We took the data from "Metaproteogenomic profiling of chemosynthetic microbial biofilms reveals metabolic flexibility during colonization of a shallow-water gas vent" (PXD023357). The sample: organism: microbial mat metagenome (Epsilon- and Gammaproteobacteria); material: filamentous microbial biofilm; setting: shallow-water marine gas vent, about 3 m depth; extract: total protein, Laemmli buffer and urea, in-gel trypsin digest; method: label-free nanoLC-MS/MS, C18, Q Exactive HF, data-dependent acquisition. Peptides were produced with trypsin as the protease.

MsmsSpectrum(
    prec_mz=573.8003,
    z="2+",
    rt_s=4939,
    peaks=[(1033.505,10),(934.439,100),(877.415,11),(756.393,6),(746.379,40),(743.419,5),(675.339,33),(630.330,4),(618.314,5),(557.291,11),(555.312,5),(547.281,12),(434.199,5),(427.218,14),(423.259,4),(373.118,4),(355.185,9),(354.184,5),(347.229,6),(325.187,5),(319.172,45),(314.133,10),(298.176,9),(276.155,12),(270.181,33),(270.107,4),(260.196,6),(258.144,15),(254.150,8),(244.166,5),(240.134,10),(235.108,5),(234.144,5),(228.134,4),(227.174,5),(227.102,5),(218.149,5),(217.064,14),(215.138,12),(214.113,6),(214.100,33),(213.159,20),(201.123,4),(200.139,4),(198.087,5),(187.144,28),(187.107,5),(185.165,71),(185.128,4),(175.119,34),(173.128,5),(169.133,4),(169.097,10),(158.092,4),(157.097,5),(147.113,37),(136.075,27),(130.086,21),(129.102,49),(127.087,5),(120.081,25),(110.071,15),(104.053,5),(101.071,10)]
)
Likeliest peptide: IVGMAGALDGSR
Estimated probability: 0.99
Runners-up: none
Modified residues: none
Theoretical neutral mass: 1145.5863 Da
Share of listed intensity explained: 52%
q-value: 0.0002
Residues whose order the peaks leave open: G10-S11
Fragment annotation:
934.439,y10
185.165,a2
129.102,internal-VG-CO
319.172,y3
746.379,y8
175.119,y1
675.339,y7
270.181,b3
213.159,b2
547.281,y5
877.415,y9
1033.505,y11
104.053,imm(M)
618.314,y6
157.097,internal-VG
434.199,y4
185.128,internal-AL
158.092,y1-NH3